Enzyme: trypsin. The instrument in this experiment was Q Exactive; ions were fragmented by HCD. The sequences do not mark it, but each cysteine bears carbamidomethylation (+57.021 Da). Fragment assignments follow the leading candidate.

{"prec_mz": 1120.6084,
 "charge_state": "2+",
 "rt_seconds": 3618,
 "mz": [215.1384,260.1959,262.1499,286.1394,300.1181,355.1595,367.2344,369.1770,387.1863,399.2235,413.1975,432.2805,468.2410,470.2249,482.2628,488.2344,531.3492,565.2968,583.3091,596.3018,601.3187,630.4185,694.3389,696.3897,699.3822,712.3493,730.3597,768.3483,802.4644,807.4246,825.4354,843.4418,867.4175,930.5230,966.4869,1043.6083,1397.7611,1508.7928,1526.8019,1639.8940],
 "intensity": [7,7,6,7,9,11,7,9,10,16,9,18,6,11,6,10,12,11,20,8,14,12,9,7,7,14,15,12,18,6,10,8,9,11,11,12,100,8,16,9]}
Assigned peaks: y13 1397.7611, b6-18 583.3091, y4 432.2805, y8 802.4644, y14 1526.8019, b4 399.2235, b6 601.3187, y6 630.4185, y5 531.3492, y10 1043.6083, internal PEQ 355.1595, y9 930.5230, internal GIDT 387.1863, b8-18 825.4354, y15 1639.8940, internal PEQLQ 596.3018, b8 843.4418, y14-18 1508.7928, y2 260.1959, b7-18 696.3897, y13^2+ 699.3822, internal TL 215.1384, internal GID 286.1394, internal PEQL 468.2410, b5-18 482.2628
Sequence: LGIDTTLEPEQLQGDVVTALK [0.99]
Formula: C98H166N24O35
Monoisotopic mass: 2239.1947 Da
Error: +3.3 ppm
Intensity explained: 71%
Bonds covered: 11 of 20
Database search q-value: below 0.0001